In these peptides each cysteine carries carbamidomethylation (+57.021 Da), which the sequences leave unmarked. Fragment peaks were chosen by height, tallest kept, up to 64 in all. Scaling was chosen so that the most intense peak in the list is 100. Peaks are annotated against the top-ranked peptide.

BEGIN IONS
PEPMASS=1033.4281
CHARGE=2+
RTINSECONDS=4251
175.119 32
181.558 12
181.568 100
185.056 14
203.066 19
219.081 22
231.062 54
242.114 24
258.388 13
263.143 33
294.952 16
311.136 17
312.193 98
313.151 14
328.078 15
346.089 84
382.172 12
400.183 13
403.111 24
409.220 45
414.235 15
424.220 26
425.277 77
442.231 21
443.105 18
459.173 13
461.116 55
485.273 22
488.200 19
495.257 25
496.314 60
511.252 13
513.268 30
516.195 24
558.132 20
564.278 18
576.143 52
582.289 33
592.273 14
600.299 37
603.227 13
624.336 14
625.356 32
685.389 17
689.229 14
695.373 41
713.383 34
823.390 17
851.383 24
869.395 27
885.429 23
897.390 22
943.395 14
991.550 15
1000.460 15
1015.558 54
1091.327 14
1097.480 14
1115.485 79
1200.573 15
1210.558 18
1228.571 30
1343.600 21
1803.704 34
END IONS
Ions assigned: y2 +MI 263.14; b4 313.15; b5 +S 400.18; b6 +L 513.27; b7 +S 600.30; b8 +I 713.38; b10 +GD 885.43; b11 +D 1000.46; b12 +D 1115.49; b13 +I 1228.57; b14 +D 1343.60; b18 1803.70; b5-H2O 382.17; b6-H2O 495.26; b7-H2O 582.29; b8-H2O 695.37; b12-H2O 1097.48; b13-H2O 1210.56; a6 485.27; a8 685.39; a13 1200.57; PGS internal 242.11; DDD internal 346.09; GDDD internal 403.11; PGSSL internal 442.23; DDDI internal 459.17; DDDD internal 461.12
Assignment: APGSSLSIGDDDIDDDDDMI (99%)
Elemental formula: C82H128N20O40S; Precursor mass error: +4.8 ppm; Cleavages seen: 11 of 19; Protein match: Golgi apparatus membrane protein TVP15 (TVP15, Q03860); Position in protein: 124-143; Species: Saccharomyces cerevisiae; Precursor neutral mass: 2064.842 Da; Order not fixed by the main ion series: A1-S4, G9-D10, M19-I20

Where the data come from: The specimen is from Saccharomyces cerevisiae. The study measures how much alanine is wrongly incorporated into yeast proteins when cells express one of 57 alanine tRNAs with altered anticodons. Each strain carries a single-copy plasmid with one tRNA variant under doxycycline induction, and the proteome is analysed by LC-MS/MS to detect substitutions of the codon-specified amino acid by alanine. Experimental condition: material: cells; medium: medium lacking leucine and uracil. Protease: trypsin. Spectra from Orbitrap Eclipse, fragmentation method HCD.